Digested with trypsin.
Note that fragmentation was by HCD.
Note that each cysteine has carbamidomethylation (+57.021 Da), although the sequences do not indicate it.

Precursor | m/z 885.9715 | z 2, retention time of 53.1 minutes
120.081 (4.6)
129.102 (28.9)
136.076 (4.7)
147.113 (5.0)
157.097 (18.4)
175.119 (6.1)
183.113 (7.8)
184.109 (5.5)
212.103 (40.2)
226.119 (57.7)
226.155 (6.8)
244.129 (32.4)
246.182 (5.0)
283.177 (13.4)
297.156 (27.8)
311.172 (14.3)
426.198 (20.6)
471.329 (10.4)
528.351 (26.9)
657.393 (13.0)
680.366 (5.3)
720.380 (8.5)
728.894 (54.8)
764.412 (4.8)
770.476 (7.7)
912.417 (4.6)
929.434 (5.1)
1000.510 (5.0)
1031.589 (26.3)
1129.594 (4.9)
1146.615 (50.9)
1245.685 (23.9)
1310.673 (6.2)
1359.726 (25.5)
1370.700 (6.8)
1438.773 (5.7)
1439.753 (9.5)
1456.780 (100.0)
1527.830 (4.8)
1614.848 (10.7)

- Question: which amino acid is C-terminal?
  That is lysine (K).

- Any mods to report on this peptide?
  Yes, it has carbamylation on the N-terminus.

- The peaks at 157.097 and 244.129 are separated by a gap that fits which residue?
  For a gap of 87.032, the match is serine (S), with residue mass 87.032.

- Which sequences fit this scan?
  [Carbamyl]-ISAPNVDFNLEGPKVK
Certainty: 99%

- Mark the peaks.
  {"147.113": "y1", "246.182": "y2", "471.329": "y4", "528.351": "y5", "657.393": "y6", "770.476": "y7", "1031.589": "y9", "1146.615": "y10", "1245.685": "y11", "1359.726": "y12", "680.366": "y12(2+)", "1456.780": "y13", "728.894": "y13(2+)", "1527.830": "y14", "764.412": "y14(2+)", "1614.848": "y15", "157.097": "b1", "244.129": "b2", "1129.594": "y10-NH3", "1438.773": "y13-H2O", "1439.753": "y13-NH3", "720.380": "y13-NH3(2+)", "226.119": "b2-H2O", "297.156": "b3-H2O", "129.102": "a1", "184.109": "int PN-CO", "212.103": "int PN", "226.155": "int PK", "283.177": "int GPK", "311.172": "int PNV", "426.198": "int PNVD", "120.081": "F immonium"}

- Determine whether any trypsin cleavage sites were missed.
  1, namely after K14.